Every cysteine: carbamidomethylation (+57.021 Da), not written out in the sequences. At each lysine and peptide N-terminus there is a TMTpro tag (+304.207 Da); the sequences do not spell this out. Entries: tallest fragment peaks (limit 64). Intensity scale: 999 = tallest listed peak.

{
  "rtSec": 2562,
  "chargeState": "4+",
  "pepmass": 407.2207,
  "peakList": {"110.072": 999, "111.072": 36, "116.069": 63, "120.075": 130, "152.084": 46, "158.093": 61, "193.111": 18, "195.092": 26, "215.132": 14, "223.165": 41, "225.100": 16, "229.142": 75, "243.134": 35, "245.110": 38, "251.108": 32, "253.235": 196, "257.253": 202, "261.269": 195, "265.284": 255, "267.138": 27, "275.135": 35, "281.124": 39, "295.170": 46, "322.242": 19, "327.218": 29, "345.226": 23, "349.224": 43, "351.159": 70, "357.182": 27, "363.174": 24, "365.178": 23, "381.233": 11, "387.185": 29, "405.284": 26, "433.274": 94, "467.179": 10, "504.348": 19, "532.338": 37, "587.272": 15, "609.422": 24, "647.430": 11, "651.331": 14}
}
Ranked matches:
  QVHEIQSHMGR, probability 90%
Elemental formula: C62[13C]7H113N21[15N]2O20S
Calculated mass: 1624.8428 Da
Precursor error: +6.7 ppm
Share of listed intensity explained: 42%
From protein: Golgi SNAP receptor complex member 2 (Gosr2, A0A8C2MW78)
Measured neutral mass: 1624.854 Da
Annotated peaks: imm H (110.072), b1 (433.274), y1-NH3 (158.093), b2 (532.338), int EI (243.134), a1 (405.284), y3 (363.174), a2 (504.348), int SH (225.100), y5 (587.272)

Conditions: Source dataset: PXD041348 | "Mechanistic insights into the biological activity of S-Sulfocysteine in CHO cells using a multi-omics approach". Organism: Cricetulus griseus. Conditions of this sample: run type: fraction series; strain: CHO-K1 GS; material: cells; extract: tryptic peptides, high pH reversed-phase fraction; fraction: fraction 2. Proteins were cut into peptides with trypsin. Acquired on timsTOF Pro.